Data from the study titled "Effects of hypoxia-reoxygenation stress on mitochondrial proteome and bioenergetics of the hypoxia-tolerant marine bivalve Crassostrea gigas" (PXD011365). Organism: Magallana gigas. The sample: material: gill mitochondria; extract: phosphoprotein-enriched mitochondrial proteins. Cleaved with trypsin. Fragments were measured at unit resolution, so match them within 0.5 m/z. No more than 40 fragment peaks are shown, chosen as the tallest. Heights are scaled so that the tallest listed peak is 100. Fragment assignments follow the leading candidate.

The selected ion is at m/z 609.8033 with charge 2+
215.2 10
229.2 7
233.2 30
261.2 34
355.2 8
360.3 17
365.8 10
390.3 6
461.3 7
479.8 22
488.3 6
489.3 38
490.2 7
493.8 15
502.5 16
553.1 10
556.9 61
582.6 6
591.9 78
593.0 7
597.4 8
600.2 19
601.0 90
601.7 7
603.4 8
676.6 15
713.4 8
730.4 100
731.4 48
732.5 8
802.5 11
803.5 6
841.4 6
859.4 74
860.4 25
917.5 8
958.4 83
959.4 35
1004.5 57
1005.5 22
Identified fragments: {"390.3": "y3 +NEK", "730.4": "y6 +PNE", "365.8": "y6++", "859.4": "y7 +E", "958.4": "y8 +V", "479.8": "y8++", "261.2": "b2 +FL", "360.3": "b3 +V", "489.3": "b4 +E", "713.4": "y6-NH3", "841.4": "y7-H2O", "233.2": "a2", "461.3": "a4", "601.0": "parent-H2O++", "490.2": "b4 isotope", "731.4": "y6 isotope", "860.4": "y7 isotope", "959.4": "y8 isotope"}
Leading candidate: FLVEPNENEK
Match confidence: 90%
Modifications: none
Elemental formula: C54H83N13O19
Calculated monoisotopic mass: 1217.5928 Da
Matched intensity: 62%
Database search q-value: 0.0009
Protein match: Choline dehydrogenase (CGI_10022237, K1QMH7)
Species: Magallana gigas